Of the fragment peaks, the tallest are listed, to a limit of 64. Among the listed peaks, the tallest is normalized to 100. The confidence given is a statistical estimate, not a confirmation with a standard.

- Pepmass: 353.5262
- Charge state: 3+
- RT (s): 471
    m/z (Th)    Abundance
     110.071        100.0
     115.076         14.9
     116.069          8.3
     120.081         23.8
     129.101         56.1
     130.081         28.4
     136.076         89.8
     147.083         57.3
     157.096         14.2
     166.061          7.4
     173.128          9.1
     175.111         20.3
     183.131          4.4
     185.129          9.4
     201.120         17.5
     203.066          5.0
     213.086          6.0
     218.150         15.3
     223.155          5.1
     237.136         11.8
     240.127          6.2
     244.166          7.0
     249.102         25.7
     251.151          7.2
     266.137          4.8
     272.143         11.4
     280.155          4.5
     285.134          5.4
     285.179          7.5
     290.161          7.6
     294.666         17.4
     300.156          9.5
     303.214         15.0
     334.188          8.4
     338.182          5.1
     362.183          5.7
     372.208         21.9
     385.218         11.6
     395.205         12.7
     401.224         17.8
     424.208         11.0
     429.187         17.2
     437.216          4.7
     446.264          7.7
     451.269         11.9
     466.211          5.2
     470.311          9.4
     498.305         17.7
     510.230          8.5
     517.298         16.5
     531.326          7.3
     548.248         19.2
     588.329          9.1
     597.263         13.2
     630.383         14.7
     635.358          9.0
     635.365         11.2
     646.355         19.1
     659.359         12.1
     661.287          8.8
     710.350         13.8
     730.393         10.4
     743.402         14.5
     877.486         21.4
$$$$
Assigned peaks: y3 at 451.27 | y4 at 588.33 | y4^2+ at 294.67 | y5 at 659.36 | y6 at 730.39 | y7^2+ at 401.22 | immonium H at 110.07 | immonium Y at 136.08
Leading candidate: GSIAAAHYIR
Estimated confidence: 0.55
Alternatives: none found
Measured neutral mass: 1057.557 Da

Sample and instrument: The peptides result from digestion with trypsin.